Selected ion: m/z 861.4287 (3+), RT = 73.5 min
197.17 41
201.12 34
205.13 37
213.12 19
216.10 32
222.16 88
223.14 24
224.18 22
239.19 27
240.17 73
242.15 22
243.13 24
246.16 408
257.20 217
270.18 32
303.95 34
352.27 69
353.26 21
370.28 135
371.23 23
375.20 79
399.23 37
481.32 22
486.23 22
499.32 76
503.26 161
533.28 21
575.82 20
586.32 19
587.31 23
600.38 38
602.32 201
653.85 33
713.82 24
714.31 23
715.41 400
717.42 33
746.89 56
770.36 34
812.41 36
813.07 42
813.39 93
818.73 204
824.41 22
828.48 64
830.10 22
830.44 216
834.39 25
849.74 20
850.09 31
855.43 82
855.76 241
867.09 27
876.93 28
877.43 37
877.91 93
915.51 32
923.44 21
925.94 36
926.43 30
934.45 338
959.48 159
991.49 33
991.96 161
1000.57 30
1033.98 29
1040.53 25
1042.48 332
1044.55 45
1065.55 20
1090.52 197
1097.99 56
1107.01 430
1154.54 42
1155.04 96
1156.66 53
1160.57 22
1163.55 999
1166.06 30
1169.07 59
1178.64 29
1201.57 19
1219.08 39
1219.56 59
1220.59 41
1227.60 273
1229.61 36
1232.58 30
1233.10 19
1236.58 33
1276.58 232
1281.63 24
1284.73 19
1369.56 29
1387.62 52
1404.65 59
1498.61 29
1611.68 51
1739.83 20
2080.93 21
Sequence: unidentified
Observed mass: 2581.264 Da

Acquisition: Sample source (organism): Mus musculus. Digestion of the proteins employed trypsin. Spectra were acquired by HCD fragmentation; the instrument was Q Exactive HF.